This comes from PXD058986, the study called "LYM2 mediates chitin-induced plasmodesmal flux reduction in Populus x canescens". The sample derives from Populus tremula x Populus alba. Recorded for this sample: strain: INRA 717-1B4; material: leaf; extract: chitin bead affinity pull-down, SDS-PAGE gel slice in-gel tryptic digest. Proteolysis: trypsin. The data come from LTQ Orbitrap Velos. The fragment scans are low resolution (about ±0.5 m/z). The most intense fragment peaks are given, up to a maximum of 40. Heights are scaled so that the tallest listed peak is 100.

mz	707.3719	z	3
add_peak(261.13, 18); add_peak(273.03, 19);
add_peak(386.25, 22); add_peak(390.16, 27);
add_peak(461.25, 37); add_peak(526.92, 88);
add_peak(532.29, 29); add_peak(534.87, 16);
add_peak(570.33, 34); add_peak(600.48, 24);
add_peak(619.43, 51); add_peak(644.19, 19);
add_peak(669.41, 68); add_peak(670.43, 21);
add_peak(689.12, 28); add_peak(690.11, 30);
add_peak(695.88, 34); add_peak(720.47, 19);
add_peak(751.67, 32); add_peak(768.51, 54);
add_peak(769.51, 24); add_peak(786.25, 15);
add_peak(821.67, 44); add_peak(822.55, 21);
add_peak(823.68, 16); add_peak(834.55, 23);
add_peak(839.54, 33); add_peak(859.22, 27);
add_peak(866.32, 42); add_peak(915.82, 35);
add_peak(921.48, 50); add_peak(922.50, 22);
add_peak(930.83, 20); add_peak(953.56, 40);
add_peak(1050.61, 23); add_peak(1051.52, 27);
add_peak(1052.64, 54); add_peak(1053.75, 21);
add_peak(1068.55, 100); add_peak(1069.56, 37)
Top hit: (cam)-SQIALVVANVFSNTSAAENK
Reliability: 0.70
Close rivals: something unlisted (confidence 0.30)
Explained peaks: 261.13 y2; 273.03 b2; 386.25 b3; 390.16 y3; 461.25 y4; 526.92 b10²⁺; 532.29 y5; 534.87 y10²⁺; 570.33 b5; 600.48 b11²⁺; 619.43 y6; 644.19 b12²⁺; 669.41 b6; 670.43 b6 isotope; 720.47 y7; 751.67 b14²⁺; 768.51 b7; 769.51 b7 isotope; 821.67 b16-H2O²⁺; 834.55 y8; 839.54 b8; 859.22 y17-H2O²⁺; 866.32 b17²⁺; 921.48 y9; 922.50 y9 isotope; 930.83 b18²⁺; 953.56 b9; 1051.52 y10-NH3; 1052.64 b10; 1053.75 b10 isotope; 1068.55 y10; 1069.56 y10 isotope